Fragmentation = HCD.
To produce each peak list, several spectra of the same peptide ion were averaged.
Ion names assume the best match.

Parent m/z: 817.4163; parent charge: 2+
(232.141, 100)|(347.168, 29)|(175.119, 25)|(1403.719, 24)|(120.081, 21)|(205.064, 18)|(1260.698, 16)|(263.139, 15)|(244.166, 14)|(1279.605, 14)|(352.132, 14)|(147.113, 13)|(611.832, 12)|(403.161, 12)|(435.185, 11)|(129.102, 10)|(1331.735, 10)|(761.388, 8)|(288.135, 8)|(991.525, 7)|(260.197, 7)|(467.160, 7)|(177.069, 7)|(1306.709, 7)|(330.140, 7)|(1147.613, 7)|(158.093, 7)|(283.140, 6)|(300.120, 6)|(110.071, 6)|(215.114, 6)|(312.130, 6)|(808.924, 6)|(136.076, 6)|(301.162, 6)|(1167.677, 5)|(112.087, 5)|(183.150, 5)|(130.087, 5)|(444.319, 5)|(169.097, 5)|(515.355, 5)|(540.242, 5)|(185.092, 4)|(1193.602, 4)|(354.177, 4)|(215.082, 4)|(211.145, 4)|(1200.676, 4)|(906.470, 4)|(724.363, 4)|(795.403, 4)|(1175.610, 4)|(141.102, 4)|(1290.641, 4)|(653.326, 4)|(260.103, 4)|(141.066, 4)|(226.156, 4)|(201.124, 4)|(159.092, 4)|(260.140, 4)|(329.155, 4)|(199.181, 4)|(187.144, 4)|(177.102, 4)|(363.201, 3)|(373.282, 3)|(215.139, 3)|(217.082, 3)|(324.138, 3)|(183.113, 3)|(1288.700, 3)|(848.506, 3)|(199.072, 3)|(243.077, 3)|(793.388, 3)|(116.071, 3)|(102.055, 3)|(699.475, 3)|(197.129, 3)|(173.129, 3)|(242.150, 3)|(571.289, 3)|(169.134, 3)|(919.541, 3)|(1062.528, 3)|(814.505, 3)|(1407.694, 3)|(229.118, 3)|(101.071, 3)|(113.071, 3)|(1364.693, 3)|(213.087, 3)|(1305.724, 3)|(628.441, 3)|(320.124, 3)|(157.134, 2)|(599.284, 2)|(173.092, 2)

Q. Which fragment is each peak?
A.
  147.113 y1+
  260.197 y2+
  373.282 y3+
  444.319 y4+
  515.355 y5+
  628.441 y6+
  699.475 y7+
  814.505 y8+
  1167.677 y12+
  205.064 b2+
  352.132 b3+
  467.160 b4+
  129.102 y1-H2O+
  130.087 y1-NH3+
  141.066 b2-CH4SO+
  288.135 b3-CH4SO+
  403.161 b4-CH4SO+
  177.069 a2+
  324.138 a3+
  120.081 F immonium

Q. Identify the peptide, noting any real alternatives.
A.
#1 M(+15.99)GFDPANADALAALLK (99%)

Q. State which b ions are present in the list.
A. b2, b3 and b4.

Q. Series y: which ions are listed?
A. y1, y2, y3, y4, y5, y6, y7, y8 and y12.

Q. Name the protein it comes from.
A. Exoribonuclease 2 (rnb, P30850), residues 417 to 432.

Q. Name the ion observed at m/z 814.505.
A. The m/z 814.505 peak is y8+, meaning the last 8 residues (DALAALLK), charge 1+.